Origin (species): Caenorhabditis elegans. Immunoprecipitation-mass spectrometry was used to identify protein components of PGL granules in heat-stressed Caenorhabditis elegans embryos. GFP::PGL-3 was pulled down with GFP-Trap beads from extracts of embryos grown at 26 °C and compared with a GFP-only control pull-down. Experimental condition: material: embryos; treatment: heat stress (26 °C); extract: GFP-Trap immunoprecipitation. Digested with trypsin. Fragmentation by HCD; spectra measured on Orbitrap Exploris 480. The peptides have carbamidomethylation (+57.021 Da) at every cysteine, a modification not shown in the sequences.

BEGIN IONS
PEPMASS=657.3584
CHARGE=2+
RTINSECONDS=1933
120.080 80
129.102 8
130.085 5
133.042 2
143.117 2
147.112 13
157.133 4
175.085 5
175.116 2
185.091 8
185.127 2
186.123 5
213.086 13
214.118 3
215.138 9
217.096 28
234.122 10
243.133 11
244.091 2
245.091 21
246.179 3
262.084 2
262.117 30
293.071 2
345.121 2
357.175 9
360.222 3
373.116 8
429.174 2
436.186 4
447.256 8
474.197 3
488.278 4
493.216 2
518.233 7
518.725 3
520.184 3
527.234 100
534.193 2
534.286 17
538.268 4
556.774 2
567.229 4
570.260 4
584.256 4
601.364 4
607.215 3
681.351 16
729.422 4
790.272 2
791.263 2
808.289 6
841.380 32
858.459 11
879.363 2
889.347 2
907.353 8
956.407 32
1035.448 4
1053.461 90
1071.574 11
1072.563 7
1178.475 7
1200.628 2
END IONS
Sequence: IENVEQLNNLK
Estimated confidence: 90%
Modified residues: none | Mass error: +2.7 ppm | Matched intensity: 12% | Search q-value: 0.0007 | From protein: Protein phosphatase 1 regulatory subunit SDS22 homolog (sds-22, P45969) | Location: 206-216 | Protein's organism: Caenorhabditis elegans | Precursor neutral mass: 1312.702 Da | Order not shown by the fragments: I1-E2, N8-L10
Matched peaks: y(1)-H2O (129.102); y(1)-NH3 (130.085); y(1) (147.112); a(2) (215.138); b(2) (243.133); b(3) (357.175); y(4) (488.278); y(5) (601.364); y(6) (729.422); y(7) (858.459); y(9) (1071.574)